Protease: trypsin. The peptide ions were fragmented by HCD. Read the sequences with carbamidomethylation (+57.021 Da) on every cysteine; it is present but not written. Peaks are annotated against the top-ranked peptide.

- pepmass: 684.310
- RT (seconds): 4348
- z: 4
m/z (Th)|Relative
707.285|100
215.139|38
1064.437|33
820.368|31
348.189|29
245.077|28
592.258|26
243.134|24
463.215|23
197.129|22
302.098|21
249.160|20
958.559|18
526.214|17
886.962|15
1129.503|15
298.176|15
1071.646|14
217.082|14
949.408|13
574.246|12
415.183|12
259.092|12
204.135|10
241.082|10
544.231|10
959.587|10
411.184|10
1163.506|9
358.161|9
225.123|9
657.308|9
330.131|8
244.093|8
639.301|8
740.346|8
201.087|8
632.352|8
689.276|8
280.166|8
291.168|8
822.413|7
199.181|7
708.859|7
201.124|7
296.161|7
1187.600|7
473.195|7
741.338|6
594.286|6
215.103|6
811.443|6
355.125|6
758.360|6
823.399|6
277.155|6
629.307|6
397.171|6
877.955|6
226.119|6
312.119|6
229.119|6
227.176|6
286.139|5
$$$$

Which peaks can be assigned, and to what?
y2 +GK = 204.14 | y3 +S = 291.17 | y4 +G = 348.19 | y5 +D = 463.22 | y6 +E = 592.26 | y7 +D = 707.29 | y8 +I = 820.37 | y9 +E = 949.41 | y10 +D = 1064.44 | y11 +V = 1163.51 | b2 +EI = 243.13 | b5 +ADD = 544.23 | b6 +L = 657.31 | b7 +T = 758.36 | b10 +DQQ = 1129.50 | y6-H2O = 574.25 | y7-H2O = 689.28 | b2-H2O = 225.12 | b3-H2O = 296.16 | b4-H2O = 411.18 | b5-H2O = 526.21 | b6-H2O = 639.30 | b7-H2O = 740.35 | a2 = 215.14 | internal EA = 201.09 | internal DL-CO = 201.12 | internal VD = 215.10 | internal TD = 217.08 | internal DL = 229.12 | internal EE-H2O = 241.08 | internal DQ = 244.09 | internal DE = 245.08 | internal EE = 259.09 | internal AVD = 286.14 | internal ADD = 302.10 | internal EEA-H2O = 312.12 | internal EEA = 330.13 | internal DEI = 358.16 | internal IADD = 415.18

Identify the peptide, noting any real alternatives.
EIADDLTDQQLEEAVDEIDEDGSGK
Estimated confidence: 0.99

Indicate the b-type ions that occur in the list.
b2, b5, b6, b7 and b10.

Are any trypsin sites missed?
It has none.